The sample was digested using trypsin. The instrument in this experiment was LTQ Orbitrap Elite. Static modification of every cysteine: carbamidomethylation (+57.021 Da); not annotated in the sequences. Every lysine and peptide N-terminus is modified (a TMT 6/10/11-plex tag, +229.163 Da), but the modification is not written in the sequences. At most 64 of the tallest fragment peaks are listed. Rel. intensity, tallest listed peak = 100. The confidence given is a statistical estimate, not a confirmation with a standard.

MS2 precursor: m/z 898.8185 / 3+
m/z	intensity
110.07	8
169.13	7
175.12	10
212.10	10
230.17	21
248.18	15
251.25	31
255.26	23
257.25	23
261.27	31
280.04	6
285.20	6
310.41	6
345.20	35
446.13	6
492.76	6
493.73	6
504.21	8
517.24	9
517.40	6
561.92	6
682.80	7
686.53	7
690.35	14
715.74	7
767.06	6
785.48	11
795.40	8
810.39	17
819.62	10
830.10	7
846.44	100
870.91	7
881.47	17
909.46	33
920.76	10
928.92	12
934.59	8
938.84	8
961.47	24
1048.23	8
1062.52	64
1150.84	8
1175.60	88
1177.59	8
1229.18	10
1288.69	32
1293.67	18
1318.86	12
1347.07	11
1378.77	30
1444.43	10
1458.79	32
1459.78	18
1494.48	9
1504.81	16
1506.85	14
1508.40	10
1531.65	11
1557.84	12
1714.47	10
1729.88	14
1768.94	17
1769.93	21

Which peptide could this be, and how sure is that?
1. N[Deamidated]GDRPGVPNVGIIITDGVSNINSR (confidence 99%)

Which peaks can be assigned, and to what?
{"y1": 175.12, "internal PN": 212.10, "intact tag": 230.17, "b1": 345.20, "b3": 517.24, "y6": 690.35, "b6-NH3": 810.39, "y8": 846.44, "b7-NH3": 909.46, "y9": 961.47, "y10": 1062.52, "y11": 1175.60, "y12": 1288.69, "b11": 1293.67, "y14": 1458.79, "y15": 1557.84, "y17": 1768.94, "y17 isotope": 1769.93}